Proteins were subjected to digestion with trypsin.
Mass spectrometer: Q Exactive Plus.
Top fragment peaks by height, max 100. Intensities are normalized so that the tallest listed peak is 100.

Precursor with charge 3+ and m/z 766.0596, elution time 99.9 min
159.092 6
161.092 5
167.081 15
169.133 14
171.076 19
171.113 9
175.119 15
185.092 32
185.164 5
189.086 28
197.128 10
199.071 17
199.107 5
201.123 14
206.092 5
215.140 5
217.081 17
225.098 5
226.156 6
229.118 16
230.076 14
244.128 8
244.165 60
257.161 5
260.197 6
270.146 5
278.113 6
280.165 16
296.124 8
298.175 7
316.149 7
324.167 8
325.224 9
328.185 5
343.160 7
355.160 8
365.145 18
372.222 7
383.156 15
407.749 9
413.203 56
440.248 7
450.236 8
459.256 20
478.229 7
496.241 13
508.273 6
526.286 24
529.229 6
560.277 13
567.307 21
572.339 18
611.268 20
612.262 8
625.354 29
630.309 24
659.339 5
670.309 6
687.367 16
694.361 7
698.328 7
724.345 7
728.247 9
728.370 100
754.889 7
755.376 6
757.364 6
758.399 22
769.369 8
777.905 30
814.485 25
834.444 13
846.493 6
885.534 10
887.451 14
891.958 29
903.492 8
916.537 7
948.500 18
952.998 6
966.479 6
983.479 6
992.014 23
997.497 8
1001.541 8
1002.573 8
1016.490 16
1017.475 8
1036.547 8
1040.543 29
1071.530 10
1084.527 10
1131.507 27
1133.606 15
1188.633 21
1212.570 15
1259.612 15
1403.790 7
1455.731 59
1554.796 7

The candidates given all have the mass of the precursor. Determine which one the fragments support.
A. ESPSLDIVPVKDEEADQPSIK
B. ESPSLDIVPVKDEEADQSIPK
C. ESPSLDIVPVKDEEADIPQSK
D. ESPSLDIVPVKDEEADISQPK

D = ESPSLDIVPVKDEEADISQPK. The matched b and y ions number 19 for A, 19 for B, 19 for C and 21 for D.

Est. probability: 99%
Identified fragments: 244.165: y2 | 372.222: y3 | 459.256: y4 | 572.339: y5 | 687.367: y6 | 758.399: y7 | 887.451: y8 | 1016.490: y9 | 1131.507: y10 | 1259.612: y11 | 630.309: y11^2+ | 1455.731: y13 | 728.370: y13^2+ | 1554.796: y14 | 777.905: y14^2+ | 834.444: y15^2+ | 891.958: y16^2+ | 948.500: y17^2+ | 992.014: y18^2+ | 1040.543: y19^2+ | 217.081: b2 | 226.156: y2-H2O | 199.071: b2-H2O | 296.124: b3-H2O | 383.156: b4-H2O | 496.241: b5-H2O | 611.268: b6-H2O | 724.345: b7-H2O | 189.086: a2 | 167.081: int(SP-H2O) | 169.133: int(VP-CO) | 185.092: int(SP) | 197.128: int(VP) | 201.123: int(SL) | 229.118: int(LD) | 244.128: int(KD) | 280.165: int(PSL-H2O) | 298.175: int(PSL) | 316.149: int(SLD) | 325.224: int(PVK) | 328.185: int(DIV) | 413.203: int(PSLD) | 440.248: int(PVKD) | 526.286: int(PSLDI) | 625.354: int(PSLDIV)